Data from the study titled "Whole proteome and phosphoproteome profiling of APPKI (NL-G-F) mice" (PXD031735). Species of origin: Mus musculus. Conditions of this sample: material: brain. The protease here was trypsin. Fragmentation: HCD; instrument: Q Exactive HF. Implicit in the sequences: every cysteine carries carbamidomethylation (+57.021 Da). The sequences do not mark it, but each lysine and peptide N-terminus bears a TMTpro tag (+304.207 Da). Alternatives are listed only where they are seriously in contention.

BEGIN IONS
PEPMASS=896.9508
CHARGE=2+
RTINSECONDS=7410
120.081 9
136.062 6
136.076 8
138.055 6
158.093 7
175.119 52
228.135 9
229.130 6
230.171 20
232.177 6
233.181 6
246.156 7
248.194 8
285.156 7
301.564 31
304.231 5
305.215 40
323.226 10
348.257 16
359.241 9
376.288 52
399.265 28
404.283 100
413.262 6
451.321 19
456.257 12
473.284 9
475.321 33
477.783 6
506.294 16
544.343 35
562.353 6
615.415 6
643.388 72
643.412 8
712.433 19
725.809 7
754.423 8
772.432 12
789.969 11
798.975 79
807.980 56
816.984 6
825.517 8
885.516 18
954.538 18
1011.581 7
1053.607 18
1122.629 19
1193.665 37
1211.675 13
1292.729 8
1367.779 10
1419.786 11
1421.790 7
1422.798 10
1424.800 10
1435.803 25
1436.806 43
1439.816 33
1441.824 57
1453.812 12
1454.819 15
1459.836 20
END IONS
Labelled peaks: 175.119 [y1]; 246.156 [y2]; 359.241 [y3]; 473.284 [y4]; 643.388 [y6]; 772.432 [y7]; 885.516 [y8]; 404.283 [b1]; 475.321 [b2]; 158.093 [y1-NH3]; 229.130 [y2-NH3]; 456.257 [y4-NH3]; 754.423 [y7-H2O]; 954.538 [y9-H3PO4]; 1053.607 [y10-H3PO4]; 544.343 [b3-H3PO4]; 643.412 [b4-H3PO4]; 376.288 [a1]; 285.156 [int. GLN]; 305.215 [intact tag]
Suggested sequence: VAS[Phospho]VS[Phospho]LEGLNLAR (0.99)
Modifications: phosphorylation on S3 and phosphorylation on S5; Molecular formula: C65[13C]7H128N18[15N]2O28P2; From protein: Liprin-alpha-2 (Ppfia2, Q8BSS9); Location: 685-697; Taxon: Mus musculus; Neutral mass: 1791.887 Da